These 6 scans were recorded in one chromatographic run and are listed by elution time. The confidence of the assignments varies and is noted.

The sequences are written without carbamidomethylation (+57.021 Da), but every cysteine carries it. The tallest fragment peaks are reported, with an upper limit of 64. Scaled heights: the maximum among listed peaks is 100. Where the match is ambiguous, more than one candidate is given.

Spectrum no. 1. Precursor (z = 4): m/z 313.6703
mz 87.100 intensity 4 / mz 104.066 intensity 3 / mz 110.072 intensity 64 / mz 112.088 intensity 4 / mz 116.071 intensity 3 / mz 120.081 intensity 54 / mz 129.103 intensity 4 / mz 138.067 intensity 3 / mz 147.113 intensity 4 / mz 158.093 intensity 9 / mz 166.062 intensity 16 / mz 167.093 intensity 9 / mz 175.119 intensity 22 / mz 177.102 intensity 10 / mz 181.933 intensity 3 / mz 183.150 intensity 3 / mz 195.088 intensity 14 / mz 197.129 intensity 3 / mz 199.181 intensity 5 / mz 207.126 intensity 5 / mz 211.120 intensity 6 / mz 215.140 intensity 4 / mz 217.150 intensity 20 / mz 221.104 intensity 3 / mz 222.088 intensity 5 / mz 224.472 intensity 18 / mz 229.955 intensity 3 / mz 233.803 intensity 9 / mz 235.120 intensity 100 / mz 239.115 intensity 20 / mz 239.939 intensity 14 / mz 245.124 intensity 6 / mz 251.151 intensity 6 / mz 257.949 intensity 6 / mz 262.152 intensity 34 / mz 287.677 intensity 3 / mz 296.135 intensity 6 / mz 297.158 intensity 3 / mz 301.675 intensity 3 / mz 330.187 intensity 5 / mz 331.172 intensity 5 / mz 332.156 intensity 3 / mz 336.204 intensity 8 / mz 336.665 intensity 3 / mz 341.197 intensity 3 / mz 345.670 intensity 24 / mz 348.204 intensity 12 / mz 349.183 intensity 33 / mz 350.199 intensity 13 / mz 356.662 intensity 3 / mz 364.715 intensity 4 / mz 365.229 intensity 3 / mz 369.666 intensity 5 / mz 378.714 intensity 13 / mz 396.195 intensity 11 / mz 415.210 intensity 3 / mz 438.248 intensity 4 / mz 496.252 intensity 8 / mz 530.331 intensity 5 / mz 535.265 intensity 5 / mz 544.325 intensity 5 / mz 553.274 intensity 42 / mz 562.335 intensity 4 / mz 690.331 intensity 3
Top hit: PHLITHGFSSR, almost certain
Matched peaks:
110.072	immonium H
112.088	immonium R-NH3
120.081	immonium F
158.093	y1-NH3
167.093	int(HG-CO)
175.119	y1
195.088	int(HG)
197.129	int(IT-H2O)
207.126	a2
211.120	int(TH-CO)
215.140	int(IT)
221.104	int(TH-H2O)
233.803	b6+++
235.120	b2
239.115	int(TH)
245.124	y2-NH3
251.151	int(HL)
262.152	y2
296.135	int(THG)
331.172	y3-H2O
332.156	y3-NH3
336.665	y6-H2O++
341.197	b6-H2O++
345.670	y6++
348.204	b3
349.183	y3
350.199	b6++
378.714	b7++
396.195	y7++
496.252	y4
535.265	y5-H2O
544.325	b5-H2O
553.274	y5
562.335	b5
690.331	y6

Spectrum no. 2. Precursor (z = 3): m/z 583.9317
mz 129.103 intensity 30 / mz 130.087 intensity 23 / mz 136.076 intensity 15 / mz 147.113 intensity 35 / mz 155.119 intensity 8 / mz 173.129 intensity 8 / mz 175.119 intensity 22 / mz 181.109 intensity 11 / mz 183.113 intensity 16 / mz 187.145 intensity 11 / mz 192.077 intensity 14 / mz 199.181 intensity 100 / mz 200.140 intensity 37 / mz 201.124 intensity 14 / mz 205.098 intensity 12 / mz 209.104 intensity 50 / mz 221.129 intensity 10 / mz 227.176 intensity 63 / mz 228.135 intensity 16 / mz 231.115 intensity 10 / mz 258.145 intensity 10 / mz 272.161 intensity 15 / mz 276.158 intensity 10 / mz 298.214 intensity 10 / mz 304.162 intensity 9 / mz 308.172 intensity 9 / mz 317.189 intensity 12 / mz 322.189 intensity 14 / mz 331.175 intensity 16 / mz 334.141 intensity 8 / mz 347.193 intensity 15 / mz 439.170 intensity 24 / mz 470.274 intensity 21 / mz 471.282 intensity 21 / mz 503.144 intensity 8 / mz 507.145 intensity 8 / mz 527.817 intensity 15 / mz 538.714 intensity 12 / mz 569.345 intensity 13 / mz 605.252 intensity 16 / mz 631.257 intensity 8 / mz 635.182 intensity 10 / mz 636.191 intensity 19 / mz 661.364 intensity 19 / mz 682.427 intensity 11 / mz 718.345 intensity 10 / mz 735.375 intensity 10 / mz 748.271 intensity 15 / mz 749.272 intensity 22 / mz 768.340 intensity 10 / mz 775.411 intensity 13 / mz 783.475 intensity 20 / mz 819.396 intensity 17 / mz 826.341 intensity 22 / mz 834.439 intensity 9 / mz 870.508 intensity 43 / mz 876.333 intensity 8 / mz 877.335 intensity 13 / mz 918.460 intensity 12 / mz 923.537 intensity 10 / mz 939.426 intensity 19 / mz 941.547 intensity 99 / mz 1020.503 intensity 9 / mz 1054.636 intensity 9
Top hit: AHLMEIQVNGGTVAEK with an iron(III) ion in place of three protons (+52.911 Da) (unlocalised), highly likely
Matched peaks:
129.103	y1-H2O
130.087	y1-NH3
147.113	y1
181.109	a2
209.104	b2
258.145	y2-H2O
276.158	y2
322.189	b3
331.175	y7++
347.193	y3
635.182	b5
661.364	y7
748.271	b6
876.333	b7

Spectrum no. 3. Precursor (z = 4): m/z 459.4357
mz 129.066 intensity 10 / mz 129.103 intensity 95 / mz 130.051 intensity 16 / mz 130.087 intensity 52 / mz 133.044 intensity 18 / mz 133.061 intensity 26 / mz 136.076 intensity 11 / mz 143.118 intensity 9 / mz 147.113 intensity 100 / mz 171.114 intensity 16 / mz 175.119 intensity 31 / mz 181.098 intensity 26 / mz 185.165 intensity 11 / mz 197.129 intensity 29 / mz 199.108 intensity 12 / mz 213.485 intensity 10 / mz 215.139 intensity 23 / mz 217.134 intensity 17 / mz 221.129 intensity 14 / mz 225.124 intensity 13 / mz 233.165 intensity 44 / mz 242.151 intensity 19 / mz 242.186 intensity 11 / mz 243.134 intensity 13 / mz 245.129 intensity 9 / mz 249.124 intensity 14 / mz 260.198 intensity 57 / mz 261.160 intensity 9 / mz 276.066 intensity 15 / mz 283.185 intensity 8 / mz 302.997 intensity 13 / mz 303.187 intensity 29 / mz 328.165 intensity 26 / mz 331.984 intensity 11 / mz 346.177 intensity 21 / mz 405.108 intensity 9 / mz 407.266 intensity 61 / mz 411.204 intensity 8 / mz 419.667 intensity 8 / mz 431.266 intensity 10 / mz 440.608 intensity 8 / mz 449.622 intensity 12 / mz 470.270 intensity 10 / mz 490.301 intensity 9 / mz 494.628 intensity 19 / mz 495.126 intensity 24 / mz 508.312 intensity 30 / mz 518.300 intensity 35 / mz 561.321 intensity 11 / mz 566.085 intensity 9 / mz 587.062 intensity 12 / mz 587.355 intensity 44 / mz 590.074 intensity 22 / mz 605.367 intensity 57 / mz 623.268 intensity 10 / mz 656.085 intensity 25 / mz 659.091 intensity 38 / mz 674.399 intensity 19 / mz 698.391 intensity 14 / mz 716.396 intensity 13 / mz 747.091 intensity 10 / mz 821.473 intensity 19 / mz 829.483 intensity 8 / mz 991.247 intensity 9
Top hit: DCEECIQLEPTFIK with an iron(III) ion in place of three protons (+52.911 Da) (unlocalised), highly likely
Matched peaks:
129.103	y1-H2O
130.087	y1-NH3
133.044	immonium C(cam)
147.113	y1
242.186	y2-H2O
260.198	y2
276.066	b2
303.187	y5++
328.165	int(PTF-H2O)
346.177	int(PTF)
405.108	b3
407.266	y3
490.301	y4-H2O
508.312	y4
587.062	b4
587.355	y5-H2O
605.367	y5
716.396	y6-H2O
747.091	b5
829.483	y7-H2O

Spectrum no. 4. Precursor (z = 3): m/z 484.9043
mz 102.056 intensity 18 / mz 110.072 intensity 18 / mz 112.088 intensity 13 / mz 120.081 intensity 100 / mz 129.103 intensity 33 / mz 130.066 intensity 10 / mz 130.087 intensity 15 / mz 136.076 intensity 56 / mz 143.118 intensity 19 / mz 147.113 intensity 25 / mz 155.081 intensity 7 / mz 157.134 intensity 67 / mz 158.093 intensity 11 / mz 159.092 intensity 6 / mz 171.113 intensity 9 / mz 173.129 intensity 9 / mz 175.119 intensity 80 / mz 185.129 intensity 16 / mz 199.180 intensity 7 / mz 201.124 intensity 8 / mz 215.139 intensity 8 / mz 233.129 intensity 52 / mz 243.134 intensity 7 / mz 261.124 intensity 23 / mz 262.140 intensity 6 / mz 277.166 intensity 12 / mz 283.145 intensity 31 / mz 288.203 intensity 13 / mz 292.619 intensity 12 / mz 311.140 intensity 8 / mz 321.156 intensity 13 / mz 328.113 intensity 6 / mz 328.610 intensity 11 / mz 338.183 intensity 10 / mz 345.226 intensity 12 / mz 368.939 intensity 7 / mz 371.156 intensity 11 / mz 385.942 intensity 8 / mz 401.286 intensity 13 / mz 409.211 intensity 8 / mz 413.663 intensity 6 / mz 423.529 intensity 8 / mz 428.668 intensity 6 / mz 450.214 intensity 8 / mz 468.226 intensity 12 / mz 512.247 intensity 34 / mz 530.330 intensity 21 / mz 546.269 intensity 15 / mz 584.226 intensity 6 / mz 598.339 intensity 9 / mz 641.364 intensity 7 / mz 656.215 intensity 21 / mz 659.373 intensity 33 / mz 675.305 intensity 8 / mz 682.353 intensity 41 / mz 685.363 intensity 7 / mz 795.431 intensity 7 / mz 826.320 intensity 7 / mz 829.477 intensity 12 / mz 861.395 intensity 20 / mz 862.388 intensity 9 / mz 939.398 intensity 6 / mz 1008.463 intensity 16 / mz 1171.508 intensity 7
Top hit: ALPYFWEHFDK, almost certain
Matched peaks:
102.056	immonium E
110.072	immonium H
120.081	immonium F
129.103	y1-H2O
130.087	y1-NH3
136.076	immonium Y
147.113	y1
157.134	a2
159.092	immonium W
185.129	b2
262.140	y2
409.211	y3
423.529	y9+++
546.269	y4
675.305	y5
861.395	y6
1008.463	y7
1171.508	y8

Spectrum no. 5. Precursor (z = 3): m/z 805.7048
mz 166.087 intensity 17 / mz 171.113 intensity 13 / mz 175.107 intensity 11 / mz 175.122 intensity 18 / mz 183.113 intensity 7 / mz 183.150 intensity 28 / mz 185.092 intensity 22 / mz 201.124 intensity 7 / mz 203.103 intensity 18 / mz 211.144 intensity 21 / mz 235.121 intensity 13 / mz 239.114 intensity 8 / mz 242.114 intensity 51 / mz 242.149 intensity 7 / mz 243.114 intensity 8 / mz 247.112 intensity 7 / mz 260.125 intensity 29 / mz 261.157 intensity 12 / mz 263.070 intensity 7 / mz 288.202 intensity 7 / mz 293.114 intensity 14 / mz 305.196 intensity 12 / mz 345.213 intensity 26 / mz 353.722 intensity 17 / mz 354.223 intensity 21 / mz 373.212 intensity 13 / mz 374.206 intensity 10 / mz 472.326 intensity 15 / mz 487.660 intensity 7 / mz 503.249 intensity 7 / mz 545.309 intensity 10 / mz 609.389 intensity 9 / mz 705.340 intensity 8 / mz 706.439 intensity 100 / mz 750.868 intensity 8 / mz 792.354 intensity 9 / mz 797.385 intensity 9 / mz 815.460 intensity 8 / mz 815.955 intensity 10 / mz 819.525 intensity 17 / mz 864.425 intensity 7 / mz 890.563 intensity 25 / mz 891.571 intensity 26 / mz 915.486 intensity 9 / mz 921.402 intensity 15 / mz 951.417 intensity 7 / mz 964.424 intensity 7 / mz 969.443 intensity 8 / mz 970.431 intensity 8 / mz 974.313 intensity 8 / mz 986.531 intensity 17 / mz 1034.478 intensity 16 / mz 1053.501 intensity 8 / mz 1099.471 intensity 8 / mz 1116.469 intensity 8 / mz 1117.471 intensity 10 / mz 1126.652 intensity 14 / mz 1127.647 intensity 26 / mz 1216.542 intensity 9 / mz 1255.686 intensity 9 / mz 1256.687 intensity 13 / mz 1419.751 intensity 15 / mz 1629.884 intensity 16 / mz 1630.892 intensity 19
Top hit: ERDVYEELLTQAEIQGNINK and an iron(III) ion in place of three protons (+52.911 Da), position not fixed by the fragments, about even
Matched peaks:
242.114	b4-NH3++
261.157	y2
487.660	b7++
545.309	y5
792.354	b6
915.486	y8
964.424	b16++
974.313	b7
986.531	y9

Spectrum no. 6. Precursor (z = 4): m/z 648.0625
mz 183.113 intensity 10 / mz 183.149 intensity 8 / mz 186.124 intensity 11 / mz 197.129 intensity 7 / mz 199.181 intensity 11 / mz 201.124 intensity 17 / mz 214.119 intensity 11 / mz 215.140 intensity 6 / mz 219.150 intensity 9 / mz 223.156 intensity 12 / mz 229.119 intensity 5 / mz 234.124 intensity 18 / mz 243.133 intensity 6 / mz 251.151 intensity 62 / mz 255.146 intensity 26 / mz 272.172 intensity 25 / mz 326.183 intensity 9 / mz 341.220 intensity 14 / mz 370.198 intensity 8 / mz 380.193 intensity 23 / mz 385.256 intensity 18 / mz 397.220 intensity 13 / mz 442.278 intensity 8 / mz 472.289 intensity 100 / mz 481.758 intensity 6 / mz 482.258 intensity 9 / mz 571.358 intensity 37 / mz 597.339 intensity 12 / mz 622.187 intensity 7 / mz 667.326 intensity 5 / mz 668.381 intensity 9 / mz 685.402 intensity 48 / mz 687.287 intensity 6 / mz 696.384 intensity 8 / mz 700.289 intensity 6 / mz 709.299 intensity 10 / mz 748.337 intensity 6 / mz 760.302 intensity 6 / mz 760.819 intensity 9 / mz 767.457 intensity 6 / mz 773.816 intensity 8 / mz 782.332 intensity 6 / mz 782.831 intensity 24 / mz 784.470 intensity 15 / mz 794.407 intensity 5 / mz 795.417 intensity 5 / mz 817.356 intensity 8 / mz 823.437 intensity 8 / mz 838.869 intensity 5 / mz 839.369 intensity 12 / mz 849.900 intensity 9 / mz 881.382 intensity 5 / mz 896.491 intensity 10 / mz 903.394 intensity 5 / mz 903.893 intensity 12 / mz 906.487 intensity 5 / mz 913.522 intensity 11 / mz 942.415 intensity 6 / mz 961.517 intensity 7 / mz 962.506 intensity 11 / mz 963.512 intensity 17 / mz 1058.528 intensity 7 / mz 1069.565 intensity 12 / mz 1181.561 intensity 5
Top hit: LHEWTKPENLDFIEVNVSLPR with an iron(III) ion in place of three protons (+52.911 Da) (unlocalised), highly likely
Matched peaks:
183.113	int(SL-H2O)
186.124	int(VN-CO)
201.124	int(SL)
214.119	int(VN)
215.140	int(IE-CO)
223.156	a2
229.119	int(LD)
243.133	int(IE)
251.151	b2
255.146	y2-NH3
272.172	y2
380.193	b3
385.256	y3
472.289	y4
571.358	y5
667.326	b5
668.381	y6-NH3
685.402	y6
773.816	b12-NH3++
782.332	b12++
784.470	y7
795.417	b6
838.869	b13++
896.491	y8-NH3
903.394	b14++

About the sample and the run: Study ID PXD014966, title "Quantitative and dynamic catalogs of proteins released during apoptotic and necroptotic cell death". This one is from Homo sapiens. Conditions of this sample: time: 3 h; method: label-free. The digest was prepared with trypsin. For these spectra the fragmentation method was HCD.